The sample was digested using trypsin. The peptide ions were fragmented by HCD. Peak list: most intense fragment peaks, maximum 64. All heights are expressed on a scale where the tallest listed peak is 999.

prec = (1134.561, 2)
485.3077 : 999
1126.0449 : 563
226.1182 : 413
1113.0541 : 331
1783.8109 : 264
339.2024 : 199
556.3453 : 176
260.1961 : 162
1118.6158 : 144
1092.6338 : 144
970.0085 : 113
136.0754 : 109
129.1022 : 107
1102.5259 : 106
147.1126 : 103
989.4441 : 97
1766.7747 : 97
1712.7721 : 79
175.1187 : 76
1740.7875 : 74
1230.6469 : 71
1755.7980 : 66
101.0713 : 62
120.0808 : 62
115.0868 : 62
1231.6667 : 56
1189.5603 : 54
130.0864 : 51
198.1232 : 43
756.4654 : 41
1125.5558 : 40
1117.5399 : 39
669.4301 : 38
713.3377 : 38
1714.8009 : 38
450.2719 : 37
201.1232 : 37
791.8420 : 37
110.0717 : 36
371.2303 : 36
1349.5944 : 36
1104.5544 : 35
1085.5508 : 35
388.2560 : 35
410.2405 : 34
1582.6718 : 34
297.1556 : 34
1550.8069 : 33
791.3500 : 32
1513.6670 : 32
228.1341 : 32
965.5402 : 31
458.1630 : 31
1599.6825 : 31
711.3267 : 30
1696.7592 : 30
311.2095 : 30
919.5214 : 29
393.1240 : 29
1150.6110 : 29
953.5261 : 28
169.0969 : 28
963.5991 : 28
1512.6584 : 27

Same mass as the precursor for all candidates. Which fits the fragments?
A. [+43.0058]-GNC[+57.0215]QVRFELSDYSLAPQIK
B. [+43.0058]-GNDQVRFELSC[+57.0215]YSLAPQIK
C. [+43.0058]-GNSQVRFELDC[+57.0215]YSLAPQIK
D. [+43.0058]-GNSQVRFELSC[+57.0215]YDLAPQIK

B, namely [+43.0058]-GNDQVRFELSC[+57.0215]YSLAPQIK. Matched b and y ions by option: 13 for A, 19 for B, 14 for C and 9 for D.

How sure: 99%
Interpreted peaks: 147.1126 y1 +K; 260.1961 y2 +I; 388.2560 y3 +Q; 485.3077 y4 +P; 556.3453 y5 +A; 669.4301 y6 +L; 756.4654 y7 +S; 919.5214 y8 +Y; 970.0085 y16++; 458.1630 b4; 713.3377 b6 +VR; 989.4441 b8 +FE; 1102.5259 b9 +L; 1189.5603 b10 +S; 1349.5944 b11 +C[+57.0215]; 1512.6584 b12 +Y; 1599.6825 b13 +S; 1712.7721 b14 +L; 1783.8109 b15 +A; 129.1022 y1-H2O; 130.0864 y1-NH3; 371.2303 y3-NH3; 1582.6718 b13-NH3; 791.3500 b13-H2O++; 791.8420 b13-NH3++; 1766.7747 b15-NH3; 1125.5558 precursor-H2O++; 1126.0449 precursor-NH3++; 169.0969 int AP; 198.1232 int PQ-CO; 201.1232 int LS; 226.1182 int PQ; 228.1341 int QV; 297.1556 int APQ; 339.2024 int PQI; 410.2405 int LAPQ; 101.0713 Q immonium; 120.0808 F immonium; 136.0754 Y immonium; 1513.6670 b12 isotope